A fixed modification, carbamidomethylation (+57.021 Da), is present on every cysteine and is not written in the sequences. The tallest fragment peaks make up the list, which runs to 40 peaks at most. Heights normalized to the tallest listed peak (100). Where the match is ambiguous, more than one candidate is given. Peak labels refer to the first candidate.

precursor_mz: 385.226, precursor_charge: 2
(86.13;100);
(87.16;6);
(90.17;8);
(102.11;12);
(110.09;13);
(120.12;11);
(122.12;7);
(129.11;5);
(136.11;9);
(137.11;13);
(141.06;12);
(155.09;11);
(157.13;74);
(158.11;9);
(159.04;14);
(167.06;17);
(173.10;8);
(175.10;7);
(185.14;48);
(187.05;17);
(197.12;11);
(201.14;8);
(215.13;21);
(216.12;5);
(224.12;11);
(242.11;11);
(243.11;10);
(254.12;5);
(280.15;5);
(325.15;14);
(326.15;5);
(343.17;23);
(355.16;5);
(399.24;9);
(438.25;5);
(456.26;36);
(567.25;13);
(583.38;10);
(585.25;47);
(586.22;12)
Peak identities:
86.13 L/I immonium
157.13 a2
167.06 b2-18 or y1-18
185.14 y1 or b2
224.12 y2-18
242.11 y2
325.15 y3-18
343.17 y3
399.24 a4
438.25 y4-18
456.26 y4
567.25 b6-18 or y5-18
585.25 y5
586.22 y5 iso1
Possible peptides: {"ALELTGR[Label:13C(6)15N(4)]": "99%"}
Mods: a heavy SILAC label on R7
Monoisotopic mass: 768.4369 Da
Intensity explained: 63%
Cleavages seen: 4 of 6
From protein: Helicase MOV-10 (MOV10, Q9HCE1)

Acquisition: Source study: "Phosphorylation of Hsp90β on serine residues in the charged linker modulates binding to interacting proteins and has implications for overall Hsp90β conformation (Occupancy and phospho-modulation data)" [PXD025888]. The sample was prepared from Homo sapiens. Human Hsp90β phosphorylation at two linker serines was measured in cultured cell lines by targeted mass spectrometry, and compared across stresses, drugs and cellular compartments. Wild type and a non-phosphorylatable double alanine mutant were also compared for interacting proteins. The instrument was Orbitrap Fusion. Fragment masses are of low resolution, good to about 0.5 m/z.